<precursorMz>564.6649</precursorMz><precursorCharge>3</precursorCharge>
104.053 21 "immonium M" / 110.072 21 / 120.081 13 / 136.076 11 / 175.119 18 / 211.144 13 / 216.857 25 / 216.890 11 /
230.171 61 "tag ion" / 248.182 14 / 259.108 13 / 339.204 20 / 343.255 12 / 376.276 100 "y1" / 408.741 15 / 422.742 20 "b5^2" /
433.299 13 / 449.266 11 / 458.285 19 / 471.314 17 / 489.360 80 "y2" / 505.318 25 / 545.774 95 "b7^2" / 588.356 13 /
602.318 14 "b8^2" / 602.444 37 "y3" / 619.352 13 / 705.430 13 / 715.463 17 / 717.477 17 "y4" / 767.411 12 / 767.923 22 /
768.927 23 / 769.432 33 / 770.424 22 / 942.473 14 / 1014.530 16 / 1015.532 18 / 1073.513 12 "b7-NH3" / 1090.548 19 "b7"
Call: [+229.1629]-RLESEMDILK[+229.1629] (confidence 0.98)
Mods: a TMT 6/10/11-plex tag on the N-terminus and a TMT 6/10/11-plex tag on K10
Molecular formula: C68[13C]8H132N16[15N]2O22S
Precursor error: +2.1 ppm
Matched intensity: 49%
Taxon: Rattus norvegicus
Precursor neutral mass: 1690.973 Da

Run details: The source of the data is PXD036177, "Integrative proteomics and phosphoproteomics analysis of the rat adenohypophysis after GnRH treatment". Species sampled: Rattus norvegicus. Recorded for this sample: material: adenohypophysis; multiplexed conditions: negative control and GnRH (gonadorelin) treated. The digestion used trypsin. Instrument: Q Exactive HF; fragmentation: HCD.